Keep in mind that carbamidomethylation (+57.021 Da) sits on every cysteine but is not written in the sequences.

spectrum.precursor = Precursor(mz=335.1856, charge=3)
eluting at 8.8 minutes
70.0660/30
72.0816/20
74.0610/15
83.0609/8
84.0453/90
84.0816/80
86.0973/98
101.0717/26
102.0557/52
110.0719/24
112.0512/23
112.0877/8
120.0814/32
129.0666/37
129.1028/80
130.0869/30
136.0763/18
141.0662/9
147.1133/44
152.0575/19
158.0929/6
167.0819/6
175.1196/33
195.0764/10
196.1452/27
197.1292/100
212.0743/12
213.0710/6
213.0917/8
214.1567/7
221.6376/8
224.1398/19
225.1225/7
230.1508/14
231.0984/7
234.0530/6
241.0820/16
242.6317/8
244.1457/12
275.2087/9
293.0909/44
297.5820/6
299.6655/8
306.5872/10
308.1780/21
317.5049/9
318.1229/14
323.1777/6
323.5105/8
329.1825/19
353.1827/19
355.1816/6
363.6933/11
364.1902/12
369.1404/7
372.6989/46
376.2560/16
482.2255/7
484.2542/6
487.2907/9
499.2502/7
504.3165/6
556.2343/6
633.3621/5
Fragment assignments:
* 147.1133 = y1+ +K
* 74.0610 = y1++
* 275.2087 = y2+ +K
* 376.2560 = y3+ +T
* 504.3165 = y4+ +Q
* 633.3621 = y5+ +E
* 129.1028 = y1-H2O+
* 130.0869 = y1-NH3+
* 487.2907 = y4-NH3+
* 244.1457 = y4-NH3++
* 308.1780 = y5-H2O++
* 372.6989 = y6-H2O++
* 224.1398 = b2-H2O+
* 225.1225 = b2-NH3+
* 353.1827 = b3-H2O+
* 482.2255 = b4-H2O+
* 101.0717 = a1+
* 214.1567 = a2+
* 329.1825 = parent-H2O+++
* 84.0453 = imm. E-H2O
* 84.0816 = imm. K-NH3
* 86.0973 = imm. L/I
* 102.0557 = imm. E
Best hit: QIEEQTKK (99%)
Modifications: none
Calculated mass: 1002.5346 Da
Precursor error: +0.4 ppm
Bond coverage: 5 of 7
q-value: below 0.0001
Protein: Moesin (MSN, P26038)
Location: 353-360
Species: Homo sapiens
Order not fixed by the main ion series: Q1-E3

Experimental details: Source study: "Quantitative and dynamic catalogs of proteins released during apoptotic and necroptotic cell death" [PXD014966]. The sample is from Homo sapiens. Sample details: time: 1 h; method: label-free. Protease used: trypsin. The fragmentation method was HCD.